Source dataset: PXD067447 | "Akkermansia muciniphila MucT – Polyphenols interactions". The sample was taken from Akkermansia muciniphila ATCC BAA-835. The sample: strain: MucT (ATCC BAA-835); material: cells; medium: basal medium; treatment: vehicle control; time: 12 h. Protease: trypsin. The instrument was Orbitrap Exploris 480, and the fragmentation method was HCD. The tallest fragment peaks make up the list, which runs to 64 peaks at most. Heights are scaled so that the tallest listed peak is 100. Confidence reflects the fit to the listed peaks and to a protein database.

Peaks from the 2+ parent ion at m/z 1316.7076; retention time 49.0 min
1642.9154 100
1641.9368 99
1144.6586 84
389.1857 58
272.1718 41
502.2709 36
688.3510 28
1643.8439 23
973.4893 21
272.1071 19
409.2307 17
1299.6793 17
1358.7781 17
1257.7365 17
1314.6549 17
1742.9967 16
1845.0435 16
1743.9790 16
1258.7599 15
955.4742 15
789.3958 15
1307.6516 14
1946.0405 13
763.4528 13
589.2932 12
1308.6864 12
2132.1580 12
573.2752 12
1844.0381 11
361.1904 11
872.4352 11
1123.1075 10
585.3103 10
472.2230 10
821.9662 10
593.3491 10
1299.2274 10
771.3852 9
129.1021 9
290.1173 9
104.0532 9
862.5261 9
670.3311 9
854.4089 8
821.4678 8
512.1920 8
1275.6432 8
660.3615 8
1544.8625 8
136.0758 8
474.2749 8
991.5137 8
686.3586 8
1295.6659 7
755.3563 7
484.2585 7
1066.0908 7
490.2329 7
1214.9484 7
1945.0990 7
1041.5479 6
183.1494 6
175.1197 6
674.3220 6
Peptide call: ASMVIWTTTPWTLPANVGLALHPR 0.50; or ASMVIWTTTPWTLPANVGIALHPR 0.50
Mass alone cannot separate the I and L versions.
Observed mass: 2631.401 Da
Annotated peaks for the leading candidate:
Imm-M: 104.05
y1+: 175.12
b3-H2O+: 272.11
y2+: 272.17
b3+: 290.12
a4+: 361.19
b4+: 389.19
y3+: 409.23
a5+: 474.27
b5-H2O+: 484.26
WTTT internal: 490.23
b5+: 502.27
y5+: 593.35
b6-H2O+: 670.33
b6+: 688.35
y7+: 763.45
b7-H2O+: 771.39
b7+: 789.40
y15++: 821.47
y15++ 13C: 821.97
y8+: 862.53
b8-H2O+: 872.44
b9-H2O+: 973.49
y19++: 1066.09
y11+: 1144.66
y12+: 1257.74
y13+: 1358.78
y14+: 1544.86
y15+: 1641.94
y16+: 1743.00
y17+: 1844.04
y17+ 13C: 1845.04
y18+: 1945.10